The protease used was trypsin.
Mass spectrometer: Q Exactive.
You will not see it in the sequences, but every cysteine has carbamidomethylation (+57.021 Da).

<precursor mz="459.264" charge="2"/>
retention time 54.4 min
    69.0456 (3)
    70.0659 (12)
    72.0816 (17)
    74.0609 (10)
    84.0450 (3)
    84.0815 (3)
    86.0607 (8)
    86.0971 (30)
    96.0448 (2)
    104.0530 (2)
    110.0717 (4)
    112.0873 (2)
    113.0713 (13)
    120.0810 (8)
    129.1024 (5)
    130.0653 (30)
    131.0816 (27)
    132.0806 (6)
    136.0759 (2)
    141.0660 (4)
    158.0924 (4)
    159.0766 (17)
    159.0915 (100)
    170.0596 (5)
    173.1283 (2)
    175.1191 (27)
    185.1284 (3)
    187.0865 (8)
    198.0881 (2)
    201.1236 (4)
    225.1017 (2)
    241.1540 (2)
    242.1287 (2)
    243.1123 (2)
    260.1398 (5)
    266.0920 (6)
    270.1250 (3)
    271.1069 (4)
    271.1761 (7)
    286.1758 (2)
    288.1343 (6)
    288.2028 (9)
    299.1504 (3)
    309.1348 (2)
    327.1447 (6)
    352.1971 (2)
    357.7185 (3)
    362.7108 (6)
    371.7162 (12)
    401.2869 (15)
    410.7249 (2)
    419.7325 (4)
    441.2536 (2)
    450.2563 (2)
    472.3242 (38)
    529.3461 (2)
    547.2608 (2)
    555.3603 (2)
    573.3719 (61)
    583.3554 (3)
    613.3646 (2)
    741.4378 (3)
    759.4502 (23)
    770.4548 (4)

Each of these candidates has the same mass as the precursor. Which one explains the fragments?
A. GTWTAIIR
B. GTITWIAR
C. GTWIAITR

GTWTAIIR, labeled A. Matched b and y ions: 7 for A, 3 for B and 4 for C.

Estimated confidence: almost certain
Explained peaks: [(159.0915, "imm W"), (573.3719, "y5"), (472.3242, "y4"), (86.0971, "imm L/I"), (175.1191, "y1"), (131.0816, "a2"), (759.4502, "y6"), (159.0766, "b2"), (401.2869, "y3"), (371.7162, "y6-NH3(2+)"), (74.0609, "imm T"), (288.2028, "y2"), (271.1761, "y2-NH3"), (327.1447, "b3-H2O"), (288.1343, "internal-TW"), (260.1398, "internal-TW-CO"), (158.0924, "y1-NH3"), (141.0660, "b2-H2O"), (741.4378, "y6-H2O"), (270.1250, "internal-TW-H2O"), (185.1284, "internal-AI"), (286.1758, "internal-TAI"), (555.3603, "y5-H2O"), (450.2563, "prec-H2O(2+)"), (112.0873, "imm R-NH3")]